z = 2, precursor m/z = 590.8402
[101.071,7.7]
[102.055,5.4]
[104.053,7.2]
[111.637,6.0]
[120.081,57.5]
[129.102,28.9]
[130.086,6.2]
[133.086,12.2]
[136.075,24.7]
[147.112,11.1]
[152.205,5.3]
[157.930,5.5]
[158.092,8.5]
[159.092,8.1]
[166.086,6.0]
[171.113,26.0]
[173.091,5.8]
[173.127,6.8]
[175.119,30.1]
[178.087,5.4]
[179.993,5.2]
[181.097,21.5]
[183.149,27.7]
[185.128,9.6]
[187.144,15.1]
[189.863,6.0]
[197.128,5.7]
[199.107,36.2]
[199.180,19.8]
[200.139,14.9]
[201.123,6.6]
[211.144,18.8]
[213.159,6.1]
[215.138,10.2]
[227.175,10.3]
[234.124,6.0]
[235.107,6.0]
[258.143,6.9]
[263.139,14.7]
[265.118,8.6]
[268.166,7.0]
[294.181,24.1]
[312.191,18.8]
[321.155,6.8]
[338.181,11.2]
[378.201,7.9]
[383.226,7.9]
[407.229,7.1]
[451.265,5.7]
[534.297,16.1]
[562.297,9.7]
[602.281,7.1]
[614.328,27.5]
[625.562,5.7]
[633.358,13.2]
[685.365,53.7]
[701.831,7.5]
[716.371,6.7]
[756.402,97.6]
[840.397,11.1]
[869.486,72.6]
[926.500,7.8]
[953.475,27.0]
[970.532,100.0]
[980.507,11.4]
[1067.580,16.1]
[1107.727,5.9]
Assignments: y1+ at 175.12 | y2+ at 338.18 | y3+ at 451.27 | y4+ at 614.33 | y5+ at 685.37 | y6+ at 756.40 | y7+ at 869.49 | y8+ at 970.53 | y9+ at 1067.58 | y9++ at 534.30 | b2+ at 211.14 | b3+ at 312.19 | y1-NH3+ at 158.09 | y2-NH3+ at 321.16 | b3-H2O+ at 294.18 | a2+ at 183.15 | int(PT-CO) at 171.11 | int(PT-H2O) at 181.10 | int(LA) at 185.13 | int(TL-CO) at 187.14 | int(TL-H2O) at 197.13 | int(PT) at 199.11 | int(TL) at 215.14 | int(AY) at 235.11 | int(PTLA) at 383.23 | immonium Y at 136.08
Rank 1: LPTLAAYIYR [99%]
Modifications: none
Monoisotopic mass: 1179.6652 Da
Precursor mass error: +0.6 ppm
Bonds covered: 9 of 9
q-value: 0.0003
Neutral mass: 1179.666 Da
Order not shown by the fragments: none

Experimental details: The origin of the sample is Actinia fragacea. Sample conditions: material: nematocysts; extract: SDT buffer protein extract, trypsin digest. The peptides come from proteins digested with trypsin. Mass spectrometer: Q Exactive HF.